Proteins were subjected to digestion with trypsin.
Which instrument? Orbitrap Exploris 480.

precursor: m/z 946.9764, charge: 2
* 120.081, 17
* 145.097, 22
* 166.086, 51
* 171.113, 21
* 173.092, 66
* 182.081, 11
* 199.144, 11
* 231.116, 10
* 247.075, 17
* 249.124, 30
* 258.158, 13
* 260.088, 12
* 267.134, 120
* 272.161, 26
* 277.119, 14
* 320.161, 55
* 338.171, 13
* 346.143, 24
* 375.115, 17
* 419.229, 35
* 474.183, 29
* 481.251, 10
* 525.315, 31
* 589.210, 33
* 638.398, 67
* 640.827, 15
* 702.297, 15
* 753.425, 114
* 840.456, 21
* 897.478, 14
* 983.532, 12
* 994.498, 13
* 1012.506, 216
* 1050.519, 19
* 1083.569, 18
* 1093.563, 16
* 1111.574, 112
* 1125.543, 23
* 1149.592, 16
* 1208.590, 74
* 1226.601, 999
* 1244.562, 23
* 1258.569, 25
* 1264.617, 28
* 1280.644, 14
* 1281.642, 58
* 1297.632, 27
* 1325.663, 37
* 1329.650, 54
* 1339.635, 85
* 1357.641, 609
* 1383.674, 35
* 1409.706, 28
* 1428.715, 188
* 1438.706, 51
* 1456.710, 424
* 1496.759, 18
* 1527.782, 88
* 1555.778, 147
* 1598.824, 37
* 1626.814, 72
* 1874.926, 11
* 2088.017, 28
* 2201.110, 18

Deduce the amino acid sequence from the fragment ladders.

Precursor at m/z 946.9764 and 2+, hence neutral mass 1891.938 Da.

We read the y series from the C-terminus, starting from water plus a proton (19.018):
y1 166.086: +147.068 = F
y2 267.134: +101.048 = T
y3 338.171: +71.037 = A
Last y -> MH+ (whole peptide): 1554.77 = a stretch that the mass alone does not identify

b series | from N-terminus | start H+ (1.007):
b2 258.158: +257.151 = a mass that would fit E + K, or R + T
b 525.315: +267.157 = a stretch that the mass alone does not identify
b 638.398: +113.083 = L/I
b 753.425: +115.027 = D
b 840.456: +87.031 = S
b 897.478: +57.022 = G
b 1012.506: +115.028 = D
b 1111.574: +99.068 = V
b 1226.601: +115.027 = D
b 1357.641: +131.040 = M
b 1456.710: +99.069 = V
b 1555.778: +99.068 = V
b 1626.814: +71.036 = A
Final b -> MH+ less water: 248.12 = a mass that would fit F + T

Partial sequence: <gap 257.151><gap 267.157>LDSGDVDMVVATF. Each L may be isoleucine.

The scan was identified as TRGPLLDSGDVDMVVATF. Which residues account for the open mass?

TR weighs 257.149, for the gap of 257.151.
GPL weighs 267.158, for the gap of 267.157.
Calculated mass 1891.935 Da; observed 1891.938 Da.

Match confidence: 0.99
What each peak is: 1226.601: b12, 1357.641: b13, 1456.710: b14, 1012.506: b10, 1428.715: a14, 1555.778: b15, 267.134: y2, 753.425: b7, 1111.574: b11, 1527.782: a15, 1339.635: b13-H2O, 1208.590: b12-H2O, 1626.814: b16, 638.398: b6, 173.092: int(AT), 320.161: y3-H2O, 1329.650: a13, 166.086: y1, 1438.706: b14-H2O, 1598.824: a16, 419.229: y4-H2O, 525.315: b5, 249.124: y2-H2O, 272.161: int(VAT), 346.143: int(VDM), 145.097: int(AT-CO), 840.456: b8, 171.113: int(VA), 247.075: int(DM), 120.081: immonium F, 375.115: int(DSGD), 1093.563: b11-H2O, 897.478: b9, 338.171: y3, 258.158: b2, 994.498: b10-H2O, 260.088: int(DSG), 199.144: int(VV), 231.116: int(MV)